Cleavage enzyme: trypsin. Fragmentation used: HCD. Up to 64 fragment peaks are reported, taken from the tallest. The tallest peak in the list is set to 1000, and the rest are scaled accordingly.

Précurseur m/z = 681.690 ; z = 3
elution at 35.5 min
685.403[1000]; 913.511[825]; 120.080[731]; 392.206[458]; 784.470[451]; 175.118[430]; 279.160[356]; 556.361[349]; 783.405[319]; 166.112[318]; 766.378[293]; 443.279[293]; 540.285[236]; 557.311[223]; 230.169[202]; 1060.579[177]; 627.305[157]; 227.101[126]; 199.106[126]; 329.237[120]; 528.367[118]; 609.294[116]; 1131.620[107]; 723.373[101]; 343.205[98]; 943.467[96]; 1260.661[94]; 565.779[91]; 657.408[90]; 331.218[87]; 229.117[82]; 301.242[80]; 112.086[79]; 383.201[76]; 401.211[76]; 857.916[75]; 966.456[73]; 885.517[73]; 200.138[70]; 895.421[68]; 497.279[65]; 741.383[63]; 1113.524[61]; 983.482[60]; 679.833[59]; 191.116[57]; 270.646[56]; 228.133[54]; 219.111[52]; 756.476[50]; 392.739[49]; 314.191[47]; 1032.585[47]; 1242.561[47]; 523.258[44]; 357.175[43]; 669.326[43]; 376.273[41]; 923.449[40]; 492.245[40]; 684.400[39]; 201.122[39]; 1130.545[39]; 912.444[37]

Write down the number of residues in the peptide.
Peptide length = 15 residues.

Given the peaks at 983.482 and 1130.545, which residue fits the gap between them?
They sit 147.063 apart, and that matches phenylalanine (F) (residue mass 147.068).

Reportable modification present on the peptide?
Yes, the peptide has a TMT 6/10/11-plex tag on the N-terminus.

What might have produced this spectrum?
  [+229.1629]-VNIEVEFAEPEPERR	0.99

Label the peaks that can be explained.
- Imm-R-NH3, 112.086
- Imm-F, 120.080
- y(2)++, 166.112
- y(1), 175.118
- internal FA-CO, 191.116
- internal EP-CO, 199.106
- internal NI-CO, 200.138
- internal EV-CO, 201.122
- internal FA, 219.111
- internal EP, 227.101
- internal NI, 228.133
- internal EV, 229.117
- intact tag, 230.169
- y(4)-NH3++, 270.646
- y(4)++, 279.160
- a(1), 301.242
- y(2)-NH3, 314.191
- b(1), 329.237
- y(2), 331.218
- internal NIE, 357.175
- y(6)-H2O++, 383.201
- y(6)++, 392.206
- b(2), 443.279
- y(8)++, 492.245
- a(3), 528.367
- y(4)-NH3, 540.285
- b(3), 556.361
- y(4), 557.311
- y(9)++, 565.779
- internal PEPER, 609.294
- a(4), 657.408
- y(5)-NH3, 669.326
- y(11)++, 679.833
- b(4), 685.403
- a(5), 756.476
- y(6)-NH3, 766.378
- y(6), 783.405
- b(5), 784.470
- y(14)++, 857.916
- a(6), 885.517
- y(7)-NH3, 895.421
- y(7), 912.444
- b(6), 913.511
- y(8)-NH3, 966.456
- y(8), 983.482
- a(7), 1032.585
- b(7), 1060.579
- y(9)-NH3, 1113.524
- y(9), 1130.545
- b(8), 1131.620
- y(10)-NH3, 1242.561
- b(9), 1260.661